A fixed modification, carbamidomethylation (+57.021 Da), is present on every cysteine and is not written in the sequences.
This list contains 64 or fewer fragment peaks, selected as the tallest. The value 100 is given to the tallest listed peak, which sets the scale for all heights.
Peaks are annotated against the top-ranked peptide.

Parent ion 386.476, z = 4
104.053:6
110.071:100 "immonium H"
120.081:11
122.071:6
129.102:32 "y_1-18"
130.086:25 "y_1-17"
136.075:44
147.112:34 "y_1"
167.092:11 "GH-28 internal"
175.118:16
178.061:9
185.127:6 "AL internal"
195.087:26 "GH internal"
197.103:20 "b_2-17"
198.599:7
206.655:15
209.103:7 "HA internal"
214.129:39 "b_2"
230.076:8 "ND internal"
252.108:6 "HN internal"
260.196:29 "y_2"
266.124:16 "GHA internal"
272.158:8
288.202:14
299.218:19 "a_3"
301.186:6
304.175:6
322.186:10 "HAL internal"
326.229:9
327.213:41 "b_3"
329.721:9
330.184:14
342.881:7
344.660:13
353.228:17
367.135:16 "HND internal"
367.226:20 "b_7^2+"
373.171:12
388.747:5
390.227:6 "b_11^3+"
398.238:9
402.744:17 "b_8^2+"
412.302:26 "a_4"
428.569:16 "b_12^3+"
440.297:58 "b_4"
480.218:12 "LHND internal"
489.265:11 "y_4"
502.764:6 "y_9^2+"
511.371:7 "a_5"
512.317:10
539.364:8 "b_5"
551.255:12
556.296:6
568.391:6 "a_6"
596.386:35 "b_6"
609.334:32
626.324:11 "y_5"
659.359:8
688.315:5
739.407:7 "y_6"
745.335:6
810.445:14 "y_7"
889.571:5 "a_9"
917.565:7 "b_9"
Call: GRILVGHALHNDLK
P(correct): 99%
Modified residues: none
Molecular formula: C68H115N23O18
Protein match: RNA exonuclease 4 (REXO4, Q9GZR2)
Position in protein: 320-333
Taxon: Homo sapiens

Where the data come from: Sample species: Homo sapiens. The peptides come from proteins digested with trypsin. Frag. method: HCD.